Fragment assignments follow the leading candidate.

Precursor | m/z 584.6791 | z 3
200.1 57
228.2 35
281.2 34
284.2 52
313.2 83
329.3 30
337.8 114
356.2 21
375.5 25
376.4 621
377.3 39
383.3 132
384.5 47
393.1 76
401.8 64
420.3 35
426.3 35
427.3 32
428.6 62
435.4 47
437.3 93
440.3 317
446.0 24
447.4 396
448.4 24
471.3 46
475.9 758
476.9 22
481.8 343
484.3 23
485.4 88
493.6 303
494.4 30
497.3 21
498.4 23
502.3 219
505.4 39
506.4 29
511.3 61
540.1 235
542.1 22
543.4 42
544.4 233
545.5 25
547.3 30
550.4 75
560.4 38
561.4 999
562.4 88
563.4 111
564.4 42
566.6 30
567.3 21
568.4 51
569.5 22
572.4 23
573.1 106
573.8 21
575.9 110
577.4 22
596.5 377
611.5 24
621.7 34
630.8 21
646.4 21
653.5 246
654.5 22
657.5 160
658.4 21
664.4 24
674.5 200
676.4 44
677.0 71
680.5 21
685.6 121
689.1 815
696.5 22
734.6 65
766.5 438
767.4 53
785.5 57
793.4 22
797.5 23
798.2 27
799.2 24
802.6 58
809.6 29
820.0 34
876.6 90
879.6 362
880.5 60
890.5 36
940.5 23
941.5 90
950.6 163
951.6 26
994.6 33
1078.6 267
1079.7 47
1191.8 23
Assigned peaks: 376.4 [y1 +K[+229.1629]], 447.4 [y2 +A], 561.4 [y3 +N], 674.5 [y4 +L], 337.8 [y4²⁺], 802.6 [y5 +Q], 437.3 [y6²⁺ +A], 493.6 [y7²⁺ +L], 685.6 [y11²⁺], 284.2 [b3 +DPA], 383.3 [b4 +V], 511.3 [b5 +Q], 766.5 [b8 +AAI], 879.6 [b9 +L], 440.3 [b9²⁺], 950.6 [b10 +A], 475.9 [b10²⁺], 1078.6 [b11 +Q], 540.1 [b11²⁺], 1191.8 [b12 +L], 596.5 [b12²⁺], 689.1 [b14²⁺ +NA], 544.4 [y3-NH3], 657.5 [y4-NH3], 785.5 [y5-NH3], 653.5 [b7 or b13²⁺], 377.3 [y1 M+1], 384.5 [b4 M+1], 448.4 [y2 M+1], 545.5 [y3-NH3 M+1], 562.4 [y3 M+1], 658.4 [y4-NH3 M+1], 767.4 [b8 M+1], 880.5 [b9 M+1], 951.6 [b10 M+1], 1079.7 [b11 M+1]
Leading candidate: DPAVQAAILAQLNAK[+229.1629]
P(correct): 99%
PTMs: a TMT 6/10/11-plex tag on K15; Elemental formula: C75[13C]4H135N20[15N]O23; Intensity explained: 72%; Backbone bonds with an ion: 10 of 14; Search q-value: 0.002; Taxon: Homo sapiens; Observed mass: 1751.015 Da; Residues whose order the peaks leave open: D1-A3, A6-I8

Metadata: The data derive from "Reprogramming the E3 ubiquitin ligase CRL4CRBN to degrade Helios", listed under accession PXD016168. Derived from Homo sapiens. Sample conditions: run type: fraction series; strain: Jurkat; material: cells; health: T-cell acute lymphoblastic leukemia cell line; time: 4 hours; tmt channels: vehicle (DMSO) x3, ALV1 1 µM, ALV2 1 µM; fraction: 10. Enzyme: trypsin. The instrument in this experiment was Orbitrap Fusion Lumos; ions were fragmented by CID. The fragment scans are low resolution (about ±0.5 m/z).